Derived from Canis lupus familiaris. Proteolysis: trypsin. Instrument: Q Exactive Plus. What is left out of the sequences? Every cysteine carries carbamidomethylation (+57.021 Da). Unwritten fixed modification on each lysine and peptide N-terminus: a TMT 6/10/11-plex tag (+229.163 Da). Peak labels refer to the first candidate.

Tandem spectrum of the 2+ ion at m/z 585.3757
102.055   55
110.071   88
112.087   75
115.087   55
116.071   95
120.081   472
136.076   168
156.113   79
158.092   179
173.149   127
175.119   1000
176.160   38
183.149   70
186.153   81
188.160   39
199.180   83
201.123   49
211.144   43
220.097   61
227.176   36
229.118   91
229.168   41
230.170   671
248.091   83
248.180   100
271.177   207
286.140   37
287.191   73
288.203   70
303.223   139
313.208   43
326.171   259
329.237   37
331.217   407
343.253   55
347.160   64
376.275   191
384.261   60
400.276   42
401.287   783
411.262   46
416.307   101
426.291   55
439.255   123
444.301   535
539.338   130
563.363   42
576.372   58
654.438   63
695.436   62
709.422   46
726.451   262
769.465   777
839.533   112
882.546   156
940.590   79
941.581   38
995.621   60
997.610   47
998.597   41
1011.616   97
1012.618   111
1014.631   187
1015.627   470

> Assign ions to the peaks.
175.119 is y1+ +R | 288.203 is y2+ +L | 401.287 is y3+ +L | 726.451 is y6+ +PLD | 839.533 is y7+ +L | 331.217 is b1+ +T | 444.301 is b2+ +L | 654.438 is b4+ +PL | 769.465 is b5+ +D | 882.546 is b6+ +L | 158.092 is y1-NH3+ | 271.177 is y2-NH3+ | 384.261 is y3-NH3+ | 709.422 is y6-NH3+ | 411.262 is y7-H2O++ | 426.291 is b2-H2O+ | 303.223 is a1+ | 416.307 is a2+ | 576.372 is p-H2O++ | 183.149 is internal LP-CO | 199.180 is internal LL-CO | 201.123 is internal LD-CO | 211.144 is internal LP | 227.176 is internal LL | 229.118 is internal LD | 326.171 is internal PLD | 439.255 is internal LPLD | 112.087 is imm R-NH3 | 230.170 is whole tag

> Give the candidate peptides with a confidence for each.
TLPLDLLR (secure, 99%)